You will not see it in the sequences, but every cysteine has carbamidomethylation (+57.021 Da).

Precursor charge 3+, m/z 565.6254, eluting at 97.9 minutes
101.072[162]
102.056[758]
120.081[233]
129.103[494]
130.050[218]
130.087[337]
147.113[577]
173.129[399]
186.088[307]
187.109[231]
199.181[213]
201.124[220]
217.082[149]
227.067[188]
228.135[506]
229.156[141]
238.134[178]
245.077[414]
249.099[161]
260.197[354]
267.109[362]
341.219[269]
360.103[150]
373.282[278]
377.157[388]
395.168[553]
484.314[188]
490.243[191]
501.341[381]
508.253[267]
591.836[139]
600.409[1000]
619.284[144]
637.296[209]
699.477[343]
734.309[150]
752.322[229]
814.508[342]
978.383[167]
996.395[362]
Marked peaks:
- 147.113: y1 +K
- 260.197: y2 +I
- 373.282: y3 +I
- 501.341: y4 +Q
- 600.409: y5 +V
- 699.477: y6 +V
- 814.508: y7 +D
- 267.109: b2 +EH
- 395.168: b3 +Q
- 508.253: b4 +L
- 637.296: b5 +E
- 752.322: b6 +D
- 996.395: b8 +ED
- 129.103: y1-H2O
- 130.087: y1-NH3
- 484.314: y4-NH3
- 249.099: b2-H2O
- 377.157: b3-H2O
- 490.243: b4-H2O
- 619.284: b5-H2O
- 734.309: b6-H2O
- 978.383: b8-H2O
- 102.056: a1
- 217.082: internal ED-CO
- 227.067: internal ED-H2O
- 228.135: internal VQ
- 245.077: internal ED
- 341.219: internal VQI
- 360.103: internal DED
- 101.072: imm(Q)
First choice: EHQLEDEDVVQIIK (confidence 0.99)
PTMs: none
Formula: C73H119N19O27
Monoisotopic mass: 1693.8523 Da
Precursor mass error: +1.2 ppm
Share of listed intensity explained: 82%
Backbone bonds with an ion: 12 of 13

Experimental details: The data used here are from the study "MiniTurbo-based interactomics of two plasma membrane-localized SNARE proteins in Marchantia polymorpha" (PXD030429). The sample was taken from Marchantia polymorpha. Enzymatic digestion was performed using trypsin. Instrument: Q Exactive (fragmentation by HCD).